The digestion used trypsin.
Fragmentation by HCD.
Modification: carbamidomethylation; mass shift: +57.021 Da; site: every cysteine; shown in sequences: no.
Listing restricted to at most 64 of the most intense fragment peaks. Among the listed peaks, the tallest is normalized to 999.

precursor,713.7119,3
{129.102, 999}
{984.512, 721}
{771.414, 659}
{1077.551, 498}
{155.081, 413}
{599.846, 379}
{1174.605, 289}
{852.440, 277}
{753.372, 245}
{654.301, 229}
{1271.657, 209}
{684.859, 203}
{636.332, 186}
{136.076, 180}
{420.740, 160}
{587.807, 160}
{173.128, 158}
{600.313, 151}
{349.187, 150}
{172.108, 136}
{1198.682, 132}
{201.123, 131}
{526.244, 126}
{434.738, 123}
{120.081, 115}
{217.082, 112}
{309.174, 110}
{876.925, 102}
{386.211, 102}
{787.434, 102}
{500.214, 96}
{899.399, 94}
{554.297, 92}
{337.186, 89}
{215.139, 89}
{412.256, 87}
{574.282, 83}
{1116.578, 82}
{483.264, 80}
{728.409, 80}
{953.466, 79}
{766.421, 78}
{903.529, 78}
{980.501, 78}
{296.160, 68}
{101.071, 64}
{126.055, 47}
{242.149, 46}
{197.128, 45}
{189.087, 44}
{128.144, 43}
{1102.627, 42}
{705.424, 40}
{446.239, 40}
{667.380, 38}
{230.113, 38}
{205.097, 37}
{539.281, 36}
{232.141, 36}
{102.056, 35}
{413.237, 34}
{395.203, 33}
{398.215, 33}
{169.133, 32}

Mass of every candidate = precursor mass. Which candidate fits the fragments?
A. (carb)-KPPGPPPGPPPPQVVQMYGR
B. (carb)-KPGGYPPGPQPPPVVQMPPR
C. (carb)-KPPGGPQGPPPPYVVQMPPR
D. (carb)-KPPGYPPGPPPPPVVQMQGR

(carb)-KPPGPPPGPPPPQVVQMYGR, choice A. Matched ions (b and y): 21 for A, 2 for B, 2 for C and 3 for D.

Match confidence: 0.99
Fragment ions: imm. Q at 101.071; imm. Y at 136.076; internal-PG at 155.081; b1 at 172.108; y2 at 232.141; b6^2 at 309.174; b3-NH3 at 349.187; b8^2 at 386.211; y3 at 395.203; b9^2 at 434.738; internal-PPGPP at 446.239; b10^2 at 483.264; y4 at 526.244; y9^2 at 539.281; y10^2 at 587.807; b6-NH3 at 600.313; y11^2 at 636.332; y5 at 654.301; y12^2 at 684.859; y6 at 753.372; b8 at 771.414; y7 at 852.440; y8 at 980.501; y19^2 at 984.512; y9 at 1077.551; y10 at 1174.605; y11 at 1271.657